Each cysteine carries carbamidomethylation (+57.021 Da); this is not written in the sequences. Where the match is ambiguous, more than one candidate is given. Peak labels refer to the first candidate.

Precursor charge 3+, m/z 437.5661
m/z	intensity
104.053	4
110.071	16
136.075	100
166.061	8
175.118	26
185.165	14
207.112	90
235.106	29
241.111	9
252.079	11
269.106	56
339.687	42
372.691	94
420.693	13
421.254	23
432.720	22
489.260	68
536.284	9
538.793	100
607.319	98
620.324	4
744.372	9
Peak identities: y_1 +R at 175.118, y_5²⁺ at 339.687, y_7²⁺ +AD at 432.720, y_8²⁺ +L at 489.260, y_9²⁺ +V at 538.793, y_10²⁺ +Y at 620.324, b_2 +AY at 235.106, a_2 at 207.112, Imm-Y at 136.075
Rank 1: AYVLADFAERR
Probability correct: 99%
Mods: none
Chemical formula: C59H91N17O17
Calculated mass: 1309.6779 Da
Mass error: -1.1 ppm
Explained intensity: 57%
Cleavages seen: 6 of 10
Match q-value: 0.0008
Source protein: Glycine--tRNA ligase beta subunit (glyS, Q88RR9)
Species: Pseudomonas putida
Precursor neutral mass: 1309.676 Da

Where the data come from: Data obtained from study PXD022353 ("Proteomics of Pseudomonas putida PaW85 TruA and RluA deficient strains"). The origin of the sample is Pseudomonas putida KT2440. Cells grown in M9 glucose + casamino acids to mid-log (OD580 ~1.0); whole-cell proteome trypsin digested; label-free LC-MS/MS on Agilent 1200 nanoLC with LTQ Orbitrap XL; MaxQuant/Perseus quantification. The sample: strain: PaW85 (KT2440 isogenic); material: whole cells; genotype: wild type; medium: M9 glucose + casamino acids; time: mid-log phase. Digestion enzyme: trypsin. Which instrument? LTQ Orbitrap XL.